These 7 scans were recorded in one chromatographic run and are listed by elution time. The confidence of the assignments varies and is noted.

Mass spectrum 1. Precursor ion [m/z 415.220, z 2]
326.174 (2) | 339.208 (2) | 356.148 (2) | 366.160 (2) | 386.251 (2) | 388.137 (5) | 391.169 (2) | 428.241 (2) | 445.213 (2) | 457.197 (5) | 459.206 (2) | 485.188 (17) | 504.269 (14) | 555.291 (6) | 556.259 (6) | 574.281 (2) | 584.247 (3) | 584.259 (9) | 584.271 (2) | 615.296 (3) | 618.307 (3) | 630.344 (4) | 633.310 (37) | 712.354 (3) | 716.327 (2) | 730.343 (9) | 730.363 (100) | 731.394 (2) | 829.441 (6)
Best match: VPEEEVK (0.80)
Ions assigned:
b3	326.174
PEE internal	356.148
EEE internal	388.137
PEEE internal	485.188
y4	504.269
b5	584.259
y5-H2O	615.296
y5	633.310
y6-H2O	712.354
y6	730.363

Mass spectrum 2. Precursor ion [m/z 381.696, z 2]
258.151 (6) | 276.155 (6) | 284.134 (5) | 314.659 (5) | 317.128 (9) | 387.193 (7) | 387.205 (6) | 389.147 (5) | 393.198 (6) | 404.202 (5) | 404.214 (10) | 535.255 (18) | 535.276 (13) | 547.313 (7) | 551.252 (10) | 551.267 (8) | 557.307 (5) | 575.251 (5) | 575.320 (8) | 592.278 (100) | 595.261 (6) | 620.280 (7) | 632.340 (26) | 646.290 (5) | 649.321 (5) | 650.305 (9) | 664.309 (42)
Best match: GLGMQEK (0.85)
Ions assigned:
y2	276.155
GMQ internal	317.128
y3-NH3	387.193
MQE internal	389.147
y3	404.214
y4	535.255
y5-NH3	575.251
y5	592.278

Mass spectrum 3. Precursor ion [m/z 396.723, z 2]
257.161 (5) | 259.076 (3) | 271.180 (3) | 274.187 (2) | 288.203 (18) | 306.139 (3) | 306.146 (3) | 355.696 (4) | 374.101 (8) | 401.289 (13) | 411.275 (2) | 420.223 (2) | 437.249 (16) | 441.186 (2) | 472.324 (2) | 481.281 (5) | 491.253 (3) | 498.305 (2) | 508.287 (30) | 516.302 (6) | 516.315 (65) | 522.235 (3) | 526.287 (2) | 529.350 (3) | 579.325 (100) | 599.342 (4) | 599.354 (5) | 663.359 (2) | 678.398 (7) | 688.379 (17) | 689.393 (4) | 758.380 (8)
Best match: NVAAYVR (0.95)
Ions assigned:
a3	257.161
y2	274.187
AAY internal	306.146
y3-NH3	420.223
y3	437.249
y4	508.287
y5	579.325
y6	678.398

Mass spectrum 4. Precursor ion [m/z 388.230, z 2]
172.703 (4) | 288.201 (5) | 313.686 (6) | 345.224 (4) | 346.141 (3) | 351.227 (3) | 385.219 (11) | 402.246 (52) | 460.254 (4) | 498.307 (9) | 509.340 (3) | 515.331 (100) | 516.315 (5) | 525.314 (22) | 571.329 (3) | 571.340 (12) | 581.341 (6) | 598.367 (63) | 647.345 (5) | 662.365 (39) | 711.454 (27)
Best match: LM[Oxidation]LGGLR (0.95)
Ions assigned:
y2	288.201
y3	345.224
y4-NH3	385.219
y4	402.246
y5-NH3	498.307
y5	515.331
y6-CH4SO	598.367
y6	662.365

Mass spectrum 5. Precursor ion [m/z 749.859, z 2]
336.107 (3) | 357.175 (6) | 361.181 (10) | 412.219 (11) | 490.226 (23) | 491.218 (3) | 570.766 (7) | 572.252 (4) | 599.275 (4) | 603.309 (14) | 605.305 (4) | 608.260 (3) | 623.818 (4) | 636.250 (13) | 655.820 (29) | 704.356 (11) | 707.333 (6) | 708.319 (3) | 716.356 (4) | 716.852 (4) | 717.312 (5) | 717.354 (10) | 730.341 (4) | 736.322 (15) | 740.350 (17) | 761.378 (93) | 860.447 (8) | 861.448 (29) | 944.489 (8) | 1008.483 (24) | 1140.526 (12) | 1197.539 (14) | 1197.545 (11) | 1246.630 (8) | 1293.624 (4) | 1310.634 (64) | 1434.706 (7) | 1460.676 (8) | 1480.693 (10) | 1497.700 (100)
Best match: no peptide assigned

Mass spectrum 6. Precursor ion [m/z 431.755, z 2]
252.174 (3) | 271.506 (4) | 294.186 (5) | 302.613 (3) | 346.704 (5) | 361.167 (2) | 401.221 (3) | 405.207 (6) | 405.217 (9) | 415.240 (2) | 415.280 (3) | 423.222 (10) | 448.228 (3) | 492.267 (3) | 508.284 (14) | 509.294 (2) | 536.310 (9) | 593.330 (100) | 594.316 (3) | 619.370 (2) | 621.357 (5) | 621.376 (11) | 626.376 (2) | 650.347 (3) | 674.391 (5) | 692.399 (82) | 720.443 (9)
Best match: none found

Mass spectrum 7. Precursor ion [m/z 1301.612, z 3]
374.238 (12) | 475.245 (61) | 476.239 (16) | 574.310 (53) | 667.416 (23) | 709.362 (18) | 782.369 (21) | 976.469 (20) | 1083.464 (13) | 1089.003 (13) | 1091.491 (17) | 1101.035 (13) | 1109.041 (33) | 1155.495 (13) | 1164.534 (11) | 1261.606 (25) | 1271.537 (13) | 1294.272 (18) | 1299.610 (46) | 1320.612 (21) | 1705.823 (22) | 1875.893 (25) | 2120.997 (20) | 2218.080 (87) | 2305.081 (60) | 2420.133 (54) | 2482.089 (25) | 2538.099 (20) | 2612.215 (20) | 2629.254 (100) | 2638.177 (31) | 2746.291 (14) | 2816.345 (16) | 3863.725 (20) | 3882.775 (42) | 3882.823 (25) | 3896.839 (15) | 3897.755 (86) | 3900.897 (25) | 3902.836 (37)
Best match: none found

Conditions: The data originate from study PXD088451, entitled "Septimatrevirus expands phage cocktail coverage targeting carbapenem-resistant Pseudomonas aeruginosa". Proteins were cut into peptides with trypsin. Instrument = timsTOF HT.